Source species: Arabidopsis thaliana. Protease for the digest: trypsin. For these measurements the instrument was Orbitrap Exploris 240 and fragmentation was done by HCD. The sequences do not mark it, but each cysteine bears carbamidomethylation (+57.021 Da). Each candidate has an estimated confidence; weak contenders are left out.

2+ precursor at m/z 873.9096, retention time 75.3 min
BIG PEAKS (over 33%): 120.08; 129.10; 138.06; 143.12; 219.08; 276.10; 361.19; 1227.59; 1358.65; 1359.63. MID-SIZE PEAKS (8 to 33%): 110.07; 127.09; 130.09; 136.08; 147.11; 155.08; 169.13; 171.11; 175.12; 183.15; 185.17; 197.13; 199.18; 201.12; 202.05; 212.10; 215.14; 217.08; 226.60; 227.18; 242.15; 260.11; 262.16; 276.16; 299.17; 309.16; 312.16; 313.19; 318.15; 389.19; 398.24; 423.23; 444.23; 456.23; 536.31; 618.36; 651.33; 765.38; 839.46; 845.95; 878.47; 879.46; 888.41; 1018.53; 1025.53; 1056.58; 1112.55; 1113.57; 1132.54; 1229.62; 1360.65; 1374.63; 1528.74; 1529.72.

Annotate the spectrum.
147.11 y1+; 276.16 y2+; 423.23 y3+; 536.31 y4+; 651.33 y5+; 765.38 y6+; 878.47 y7+; 1025.53 y8+; 1112.55 y9+; 1227.59 y10+; 1358.65 y11+; 1528.74 y13+; 219.08 b2+; 276.10 b3+; 389.19 b4+; 129.10 y1-H2O+; 130.09 y1-NH3+; 155.08 b2-CH4SO+; 212.10 b3-CH4SO+; 456.23 b5-CH4SO+; 361.19 a4+; 318.15 internal-M[+15.9949]GI; 120.08 imm(F)

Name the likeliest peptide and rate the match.
AM[+15.9949]GIMN[+0.9840]SFINDIFEK
Match confidence: 98%

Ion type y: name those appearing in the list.
y1, y2, y3, y4, y5, y6, y7, y8, y9, y10, y11 and y13.